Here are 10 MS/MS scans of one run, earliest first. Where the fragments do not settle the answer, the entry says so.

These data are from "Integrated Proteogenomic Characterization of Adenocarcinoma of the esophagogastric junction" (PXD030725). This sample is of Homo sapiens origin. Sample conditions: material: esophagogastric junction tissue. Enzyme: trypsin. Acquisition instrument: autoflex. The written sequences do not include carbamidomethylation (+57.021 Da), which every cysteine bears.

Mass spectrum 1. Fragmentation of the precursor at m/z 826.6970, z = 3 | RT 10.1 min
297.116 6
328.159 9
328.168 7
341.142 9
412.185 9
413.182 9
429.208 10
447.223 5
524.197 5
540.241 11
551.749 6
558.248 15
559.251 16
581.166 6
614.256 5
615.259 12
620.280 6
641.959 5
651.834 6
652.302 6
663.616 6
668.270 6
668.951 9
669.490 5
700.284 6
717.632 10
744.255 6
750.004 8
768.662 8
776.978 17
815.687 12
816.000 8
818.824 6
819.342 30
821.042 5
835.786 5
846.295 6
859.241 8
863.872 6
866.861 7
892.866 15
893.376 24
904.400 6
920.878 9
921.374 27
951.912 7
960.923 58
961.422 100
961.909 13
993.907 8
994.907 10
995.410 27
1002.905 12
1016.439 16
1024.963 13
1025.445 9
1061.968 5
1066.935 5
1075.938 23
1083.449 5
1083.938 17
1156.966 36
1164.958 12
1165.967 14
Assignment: ETQAQPPDGDHSPGNHEQSYVGK [0.60]
Observed mass: 2477.069 Da
Identified fragments:
961.42	y18^2 M+1
960.92	y18^2
1016.44	y19-NH3^2
558.25	b5
1024.96	y19^2
540.24	b5-H2O
341.14	b3-H2O
412.19	b4-H2O
750.00	y21^3
951.91	y18-H2O^2
863.87	y16^2
700.28	b14-H2O^2
821.04	p-NH3^3

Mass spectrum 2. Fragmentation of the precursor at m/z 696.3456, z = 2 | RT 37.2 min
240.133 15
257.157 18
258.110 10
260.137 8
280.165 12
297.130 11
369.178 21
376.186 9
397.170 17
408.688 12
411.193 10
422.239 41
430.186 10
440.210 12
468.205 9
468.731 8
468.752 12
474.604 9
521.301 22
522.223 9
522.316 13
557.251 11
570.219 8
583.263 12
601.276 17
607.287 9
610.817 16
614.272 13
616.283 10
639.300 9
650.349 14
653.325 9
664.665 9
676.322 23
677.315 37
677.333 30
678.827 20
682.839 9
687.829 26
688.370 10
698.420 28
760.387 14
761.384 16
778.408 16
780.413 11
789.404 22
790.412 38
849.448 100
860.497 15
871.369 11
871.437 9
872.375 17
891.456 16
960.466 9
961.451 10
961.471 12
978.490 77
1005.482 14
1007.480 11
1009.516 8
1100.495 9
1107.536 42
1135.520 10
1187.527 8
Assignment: GNLEEAQEVFQK [0.99]
PTMs: none
Cleavages seen: 8 of 11
Observed mass: 1390.677 Da
Residues the ladder does not order: G1-N2, F10-K12
Identified fragments:
849.45	y7
978.49	y8
1107.54	y9
422.24	y3
687.83	p-NH3^2
521.30	y4
257.16	a3
397.17	b4-NH3
778.41	y6
610.82	y10^2
761.38	y6-NH3
650.35	y5
760.39	y6-H2O
614.27	b6
961.47	y8-NH3
871.37	b8
258.11	int QE
376.19	int EVF
1100.50	b10-NH3
960.47	y8-H2O

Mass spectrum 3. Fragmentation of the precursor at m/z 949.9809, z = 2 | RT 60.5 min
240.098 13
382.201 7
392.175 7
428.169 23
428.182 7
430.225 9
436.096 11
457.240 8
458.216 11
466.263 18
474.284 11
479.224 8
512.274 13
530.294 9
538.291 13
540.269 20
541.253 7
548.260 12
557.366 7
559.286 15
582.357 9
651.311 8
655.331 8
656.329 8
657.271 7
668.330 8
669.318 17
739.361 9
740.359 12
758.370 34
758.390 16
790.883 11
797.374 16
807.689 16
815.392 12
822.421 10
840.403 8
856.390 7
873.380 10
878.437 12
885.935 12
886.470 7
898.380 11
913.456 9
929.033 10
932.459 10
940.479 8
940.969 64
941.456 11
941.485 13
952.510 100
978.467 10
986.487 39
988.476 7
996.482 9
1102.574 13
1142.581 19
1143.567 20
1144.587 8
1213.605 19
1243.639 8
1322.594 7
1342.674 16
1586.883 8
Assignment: QQTSLQAGVLDYETFAK [0.90]
PTMs: none
Cleavages seen: 6 of 16
Observed mass: 1897.947 Da
Residues the ladder does not order: Q2-Q6, G8-V9, L10-D11, Y12-E13, T14-K17
Identified fragments:
940.97	p-H2O^2
986.49	y8
758.37	y6
540.27	b5-H2O
1213.61	y11
1142.58	y10
466.26	y4
669.32	b6-NH3
797.37	b8-NH3
240.10	b2-NH3
885.94	y16^2
740.36	b7-NH3
941.46	p-NH3^2
913.46	b9
430.23	int QTSL
739.36	b7-H2O
668.33	b6-H2O
428.18	b4-NH3
541.25	b5-NH3

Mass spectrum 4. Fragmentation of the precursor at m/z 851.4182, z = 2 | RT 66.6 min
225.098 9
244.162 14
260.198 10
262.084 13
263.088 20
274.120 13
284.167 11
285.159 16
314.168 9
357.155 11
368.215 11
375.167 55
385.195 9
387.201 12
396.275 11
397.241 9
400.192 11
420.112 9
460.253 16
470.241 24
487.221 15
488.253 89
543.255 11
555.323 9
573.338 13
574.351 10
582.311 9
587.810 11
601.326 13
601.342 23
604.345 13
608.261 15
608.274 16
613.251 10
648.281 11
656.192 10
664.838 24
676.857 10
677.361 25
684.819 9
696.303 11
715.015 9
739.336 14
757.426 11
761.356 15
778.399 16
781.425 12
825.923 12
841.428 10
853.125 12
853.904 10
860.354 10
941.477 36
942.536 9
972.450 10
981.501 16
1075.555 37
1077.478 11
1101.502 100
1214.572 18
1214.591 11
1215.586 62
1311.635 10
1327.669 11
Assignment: TCLLICYTTNAFPK [0.99]
PTMs: only the fixed ones
Cleavages seen: 8 of 13
Observed mass: 1700.822 Da
Residues the ladder does not order: T1-C2, T9-F12, P13-K14
Identified fragments:
1101.50	y9
488.25	b4
375.17	b3
941.48	y8
677.36	y6
470.24	b4-H2O
601.34	b5
778.40	y7
761.36	b6
244.16	y2
262.08	b2
573.34	a5
1327.67	y11
357.16	b3-H2O
1214.59	y10

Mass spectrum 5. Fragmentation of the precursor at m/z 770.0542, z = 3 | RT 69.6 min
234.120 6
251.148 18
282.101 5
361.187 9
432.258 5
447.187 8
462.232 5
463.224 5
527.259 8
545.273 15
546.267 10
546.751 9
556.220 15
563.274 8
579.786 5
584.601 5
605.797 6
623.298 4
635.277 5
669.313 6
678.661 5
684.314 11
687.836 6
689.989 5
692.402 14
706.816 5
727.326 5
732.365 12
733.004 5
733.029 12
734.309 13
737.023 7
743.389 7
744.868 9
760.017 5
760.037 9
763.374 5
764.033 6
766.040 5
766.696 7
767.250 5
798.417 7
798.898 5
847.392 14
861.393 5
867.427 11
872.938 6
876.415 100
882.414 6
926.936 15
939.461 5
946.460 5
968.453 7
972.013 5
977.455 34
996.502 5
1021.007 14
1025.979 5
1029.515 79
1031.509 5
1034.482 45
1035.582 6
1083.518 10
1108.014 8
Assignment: LHPEVHGPYQDTLEFLLGSR [0.90]
PTMs: none
Cleavages seen: 9 of 19
Observed mass: 2307.141 Da
Residues the ladder does not order: P3-H6, G7-Q10, L13-E14, L17-R20
Identified fragments:
1029.52	y18^2
251.15	b2
1021.01	y18-NH3^2
692.40	y6
732.37	y19^3
798.42	y14^2
882.41	b15^2
687.84	b12^2
1035.58	y9
432.26	y4
579.79	b10^2

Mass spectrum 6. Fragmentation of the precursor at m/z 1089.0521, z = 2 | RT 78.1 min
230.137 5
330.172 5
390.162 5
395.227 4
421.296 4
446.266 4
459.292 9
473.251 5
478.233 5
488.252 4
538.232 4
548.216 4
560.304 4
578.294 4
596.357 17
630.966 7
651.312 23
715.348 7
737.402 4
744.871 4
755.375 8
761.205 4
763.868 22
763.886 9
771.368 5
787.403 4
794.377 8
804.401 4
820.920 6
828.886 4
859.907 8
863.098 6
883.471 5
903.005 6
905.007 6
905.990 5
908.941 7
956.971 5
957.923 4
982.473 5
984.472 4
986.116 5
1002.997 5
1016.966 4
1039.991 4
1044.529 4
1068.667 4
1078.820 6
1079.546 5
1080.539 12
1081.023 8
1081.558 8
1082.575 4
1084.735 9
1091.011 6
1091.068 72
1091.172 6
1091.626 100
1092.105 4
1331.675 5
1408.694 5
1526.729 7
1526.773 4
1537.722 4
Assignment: TYICLPPAQLYHWVEMR [0.60]
Observed mass: 2176.090 Da
Identified fragments:
651.31	b5
1080.54	p-NH3^2
763.89	y12^2
755.38	y12-NH3^2
715.35	y11^2
956.97	y15^2
1044.53	b9
538.23	b4
1526.77	y12

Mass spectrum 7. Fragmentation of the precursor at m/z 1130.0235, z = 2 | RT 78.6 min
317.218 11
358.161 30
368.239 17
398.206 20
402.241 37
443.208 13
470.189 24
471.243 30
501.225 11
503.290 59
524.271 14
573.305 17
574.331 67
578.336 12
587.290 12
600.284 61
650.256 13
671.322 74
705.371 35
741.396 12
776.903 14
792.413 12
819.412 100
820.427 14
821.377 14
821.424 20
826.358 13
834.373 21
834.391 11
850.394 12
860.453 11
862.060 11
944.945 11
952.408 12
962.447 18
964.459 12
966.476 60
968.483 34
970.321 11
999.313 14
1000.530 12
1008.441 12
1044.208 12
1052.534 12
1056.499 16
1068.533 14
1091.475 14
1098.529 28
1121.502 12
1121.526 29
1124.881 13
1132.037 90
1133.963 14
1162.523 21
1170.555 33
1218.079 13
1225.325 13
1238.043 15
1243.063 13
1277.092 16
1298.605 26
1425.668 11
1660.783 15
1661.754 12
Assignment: EEVELAYQEAMFNMATLNR [0.99]
PTMs: none
Cleavages seen: 13 of 18
Observed mass: 2258.032 Da
Residues the ladder does not order: E1-V3, E4-L5, L17-R19
Identified fragments:
819.41	y7
671.32	b6
574.33	y5
600.28	b5
966.48	y8
503.29	y4
402.24	y3
705.37	y6
358.16	b3
471.24	int EVEL
1162.52	b10
962.45	b8
1056.50	y18-H2O^2
821.38	y14-H2O^2
1091.48	b9
1121.50	p-NH3^2
834.39	b7
1425.67	y12

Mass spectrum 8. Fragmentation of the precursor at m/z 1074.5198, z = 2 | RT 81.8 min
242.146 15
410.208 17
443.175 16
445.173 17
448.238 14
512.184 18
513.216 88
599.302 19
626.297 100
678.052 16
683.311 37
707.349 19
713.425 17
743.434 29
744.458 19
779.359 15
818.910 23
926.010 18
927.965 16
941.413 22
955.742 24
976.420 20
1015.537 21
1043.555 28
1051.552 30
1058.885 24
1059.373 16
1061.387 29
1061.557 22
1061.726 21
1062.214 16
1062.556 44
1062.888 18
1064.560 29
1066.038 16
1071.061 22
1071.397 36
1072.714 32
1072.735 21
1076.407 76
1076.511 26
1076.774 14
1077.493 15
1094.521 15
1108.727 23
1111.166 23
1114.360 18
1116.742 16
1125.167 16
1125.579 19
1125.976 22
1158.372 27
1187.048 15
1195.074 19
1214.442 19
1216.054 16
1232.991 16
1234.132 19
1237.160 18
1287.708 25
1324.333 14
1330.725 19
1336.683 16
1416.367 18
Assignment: M[+15.9949]FFALGPVASVAFCTSPMAK [0.60]
Observed mass: 2147.025 Da
Identified fragments:
626.30	b5
513.22	b4
683.31	b6
941.41	y8
1336.68	b13-H2O
1094.52	y10-NH3

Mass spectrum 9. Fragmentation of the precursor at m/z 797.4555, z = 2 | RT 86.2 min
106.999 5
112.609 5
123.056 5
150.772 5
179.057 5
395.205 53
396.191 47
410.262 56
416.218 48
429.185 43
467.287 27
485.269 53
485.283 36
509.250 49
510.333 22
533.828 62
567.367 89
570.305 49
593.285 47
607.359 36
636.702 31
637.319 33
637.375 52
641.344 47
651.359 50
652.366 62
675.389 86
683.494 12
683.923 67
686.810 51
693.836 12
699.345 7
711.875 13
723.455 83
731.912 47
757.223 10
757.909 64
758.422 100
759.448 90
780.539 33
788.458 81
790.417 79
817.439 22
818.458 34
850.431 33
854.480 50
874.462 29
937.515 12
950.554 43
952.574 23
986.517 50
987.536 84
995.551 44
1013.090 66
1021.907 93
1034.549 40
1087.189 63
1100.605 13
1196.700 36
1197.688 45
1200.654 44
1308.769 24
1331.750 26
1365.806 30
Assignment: EVGLLEVMVNLLHK [0.90]
PTMs: none
Cleavages seen: 6 of 13
Observed mass: 1592.896 Da
Residues the ladder does not order: E1-V2, L4-E6, V9-N10, L11-K14
Identified fragments:
723.46	y6
788.46	p-H2O^2
854.48	y7
641.34	b6
607.36	y5-NH3
1365.81	y12
1308.77	y11
510.33	y4

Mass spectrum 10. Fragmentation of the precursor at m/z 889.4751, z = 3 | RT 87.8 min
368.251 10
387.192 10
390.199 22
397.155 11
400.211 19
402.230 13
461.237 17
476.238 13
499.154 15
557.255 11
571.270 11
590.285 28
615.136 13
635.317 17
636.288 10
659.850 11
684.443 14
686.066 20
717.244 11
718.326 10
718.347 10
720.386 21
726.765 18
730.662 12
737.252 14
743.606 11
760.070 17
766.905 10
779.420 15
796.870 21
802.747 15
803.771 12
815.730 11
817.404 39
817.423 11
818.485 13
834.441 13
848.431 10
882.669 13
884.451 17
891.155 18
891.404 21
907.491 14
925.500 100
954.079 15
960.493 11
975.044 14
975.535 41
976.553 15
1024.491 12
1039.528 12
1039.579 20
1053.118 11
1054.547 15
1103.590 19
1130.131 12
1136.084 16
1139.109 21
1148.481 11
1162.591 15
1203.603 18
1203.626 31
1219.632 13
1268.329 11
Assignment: FIEAEQVPELEAVLHLVIASSDTR [0.90]
PTMs: none
Cleavages seen: 8 of 23
Observed mass: 2665.403 Da
Residues the ladder does not order: F1-I2, P8-L16, V17-I18, A19-R24
Identified fragments:
925.50	y17^2
817.40	b7
1203.63	y22^2
590.29	b5
390.20	b3
1139.11	y21^2
1103.59	y20^2
461.24	b4
802.75	y22^3
975.04	y18^2
636.29	y6
718.35	b6
848.43	y8